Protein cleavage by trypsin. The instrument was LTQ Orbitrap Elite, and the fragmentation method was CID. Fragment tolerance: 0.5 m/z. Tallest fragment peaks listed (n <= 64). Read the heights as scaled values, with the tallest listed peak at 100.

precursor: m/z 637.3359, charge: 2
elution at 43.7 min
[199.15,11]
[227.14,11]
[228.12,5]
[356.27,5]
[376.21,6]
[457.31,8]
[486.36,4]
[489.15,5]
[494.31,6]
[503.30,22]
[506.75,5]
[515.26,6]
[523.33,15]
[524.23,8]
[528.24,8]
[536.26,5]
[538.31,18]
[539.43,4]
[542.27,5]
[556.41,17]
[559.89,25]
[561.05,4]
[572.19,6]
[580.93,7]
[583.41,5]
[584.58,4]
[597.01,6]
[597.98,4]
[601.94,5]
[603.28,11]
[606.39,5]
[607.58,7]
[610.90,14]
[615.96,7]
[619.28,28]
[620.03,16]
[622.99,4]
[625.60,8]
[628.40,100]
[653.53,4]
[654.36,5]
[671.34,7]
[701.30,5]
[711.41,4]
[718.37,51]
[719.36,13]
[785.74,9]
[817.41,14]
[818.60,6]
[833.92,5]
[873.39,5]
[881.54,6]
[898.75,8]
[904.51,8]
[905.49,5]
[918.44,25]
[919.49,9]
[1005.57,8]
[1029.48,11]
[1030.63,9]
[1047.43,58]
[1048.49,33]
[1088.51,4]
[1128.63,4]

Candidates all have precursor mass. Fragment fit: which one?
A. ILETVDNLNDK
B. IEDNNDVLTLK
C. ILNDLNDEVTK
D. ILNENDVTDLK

The answer is ILETVDNLNDK, option A. The matched b and y ions number 16 for A, 2 for B, 5 for C and 5 for D.

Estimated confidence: confident, 99%
Matched peaks: a2 = 199.15; b2 = 227.14; b3 = 356.27; y3 = 376.21; b4 = 457.31; y4 = 489.15; b5-H2O = 538.31; b5-H2O isotope = 539.43; b5 = 556.41; y10++ = 580.93; y5 = 603.28; precursor-H2O++ = 628.40; b6 = 671.34; y6-NH3 = 701.30; y6 = 718.37; y6 isotope = 719.36; y7 = 817.41; y7 isotope = 818.60; b8-NH3 = 881.54; y8 = 918.44; y8 isotope = 919.49; y9-H2O = 1029.48; y9-H2O isotope = 1030.63; y9 = 1047.43; y9 isotope = 1048.49